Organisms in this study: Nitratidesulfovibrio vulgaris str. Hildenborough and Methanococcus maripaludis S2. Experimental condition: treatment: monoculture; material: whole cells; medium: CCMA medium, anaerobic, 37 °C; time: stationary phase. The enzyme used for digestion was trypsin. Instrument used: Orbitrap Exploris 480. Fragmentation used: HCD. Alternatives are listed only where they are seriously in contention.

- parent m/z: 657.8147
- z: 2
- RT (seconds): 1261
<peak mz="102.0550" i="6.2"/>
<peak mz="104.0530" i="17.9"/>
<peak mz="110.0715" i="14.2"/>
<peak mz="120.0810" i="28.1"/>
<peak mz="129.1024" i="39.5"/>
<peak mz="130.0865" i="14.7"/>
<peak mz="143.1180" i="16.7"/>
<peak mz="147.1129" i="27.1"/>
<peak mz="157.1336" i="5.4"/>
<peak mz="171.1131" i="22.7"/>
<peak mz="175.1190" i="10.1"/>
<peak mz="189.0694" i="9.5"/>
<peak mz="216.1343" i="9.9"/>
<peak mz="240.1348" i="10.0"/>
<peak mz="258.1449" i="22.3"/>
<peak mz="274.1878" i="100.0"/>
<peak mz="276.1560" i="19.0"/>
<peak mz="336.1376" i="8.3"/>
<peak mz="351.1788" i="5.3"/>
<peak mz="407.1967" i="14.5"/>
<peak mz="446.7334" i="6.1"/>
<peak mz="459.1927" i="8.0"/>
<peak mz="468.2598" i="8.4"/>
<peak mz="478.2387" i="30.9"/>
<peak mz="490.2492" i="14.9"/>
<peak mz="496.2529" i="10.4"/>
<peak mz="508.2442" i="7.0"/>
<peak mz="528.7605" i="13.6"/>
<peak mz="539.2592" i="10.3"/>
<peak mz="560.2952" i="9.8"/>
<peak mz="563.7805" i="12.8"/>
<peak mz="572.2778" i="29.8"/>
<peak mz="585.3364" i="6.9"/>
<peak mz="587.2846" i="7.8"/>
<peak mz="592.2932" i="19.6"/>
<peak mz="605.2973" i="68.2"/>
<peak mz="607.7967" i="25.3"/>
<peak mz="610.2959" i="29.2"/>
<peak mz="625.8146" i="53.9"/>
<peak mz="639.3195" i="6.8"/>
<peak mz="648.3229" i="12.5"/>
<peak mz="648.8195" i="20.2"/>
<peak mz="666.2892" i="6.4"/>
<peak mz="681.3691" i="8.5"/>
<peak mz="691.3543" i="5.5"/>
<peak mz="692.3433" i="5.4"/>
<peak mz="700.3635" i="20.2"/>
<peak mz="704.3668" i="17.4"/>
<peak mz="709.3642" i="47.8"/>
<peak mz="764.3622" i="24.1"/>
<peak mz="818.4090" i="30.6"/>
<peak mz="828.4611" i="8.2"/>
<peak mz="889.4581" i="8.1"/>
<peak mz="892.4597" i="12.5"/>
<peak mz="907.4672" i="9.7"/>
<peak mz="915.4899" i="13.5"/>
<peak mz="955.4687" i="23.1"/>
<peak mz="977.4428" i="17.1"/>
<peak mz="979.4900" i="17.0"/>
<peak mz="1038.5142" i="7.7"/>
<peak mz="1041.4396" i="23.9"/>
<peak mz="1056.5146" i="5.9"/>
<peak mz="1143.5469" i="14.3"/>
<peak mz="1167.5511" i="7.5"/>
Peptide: MGFSKDM(ox)IDVR
Conf.: almost certain, 99%
Chemical formula: C55H91N15O18S2
Explained intensity: 38%
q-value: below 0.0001
Protein match: Protein translation factor SUI1 homolog (MMP1406, Q6LXE5)
Residues: 92-102
Organism: Methanococcus maripaludis
Fragment ions: 104.05 -> imm(M) | 120.08 -> imm(F) | 175.12 -> y1 | 189.07 -> b2 | 274.19 -> y2 | 336.14 -> b3 | 446.73 -> y7++ | 490.25 -> y8++ | 560.30 -> y10-CH4SO++ | 563.78 -> y9++ | 585.34 -> y5-CH4SO | 592.29 -> y10++ | 625.81 -> p-CH4SO++ | 666.29 -> b6 | 700.36 -> y6-CH4SO | 764.36 -> y6 | 828.46 -> y7-CH4SO | 892.46 -> y7 | 915.49 -> y8-CH4SO | 977.44 -> b9-CH4SO | 979.49 -> y8 | 1041.44 -> b9